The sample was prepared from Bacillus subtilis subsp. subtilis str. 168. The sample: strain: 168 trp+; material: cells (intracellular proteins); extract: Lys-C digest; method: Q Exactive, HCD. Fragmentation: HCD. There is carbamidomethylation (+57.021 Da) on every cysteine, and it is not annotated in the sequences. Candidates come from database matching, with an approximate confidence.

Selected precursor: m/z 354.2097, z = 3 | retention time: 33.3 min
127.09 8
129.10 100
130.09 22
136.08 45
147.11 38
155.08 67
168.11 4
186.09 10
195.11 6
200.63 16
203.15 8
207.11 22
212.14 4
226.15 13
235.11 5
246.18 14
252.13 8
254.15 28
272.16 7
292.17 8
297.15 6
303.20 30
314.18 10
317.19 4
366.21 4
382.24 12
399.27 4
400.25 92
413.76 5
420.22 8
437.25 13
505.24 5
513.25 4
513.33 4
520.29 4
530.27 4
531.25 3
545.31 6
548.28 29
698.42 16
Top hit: AYKGQIPGVK (very high, 99%)
Molecular formula: C49H81N13O13
Precursor error: -0.4 ppm
Intensity explained: 86%
Organism: Bacillus subtilis
Termini: one end was not made by the enzyme
Residues whose order the peaks leave open: A1-Y2
Identified fragments: 127.09 internal-PG-CO, 129.10 y1-H2O, 130.09 y1-NH3, 136.08 immonium Y, 147.11 y1, 155.08 internal-PG, 186.09 internal-GQ, 200.63 y4(2+), 207.11 a2, 235.11 b2, 246.18 y2, 254.15 internal-PGV, 292.17 internal-YK, 303.20 y3, 314.18 internal-KGQ, 382.24 y4-H2O, 400.25 y4, 413.76 y8(2+), 420.22 b4, 513.33 y5, 520.29 a5, 530.27 b5-H2O, 531.25 b5-NH3, 548.28 b5, 698.42 y7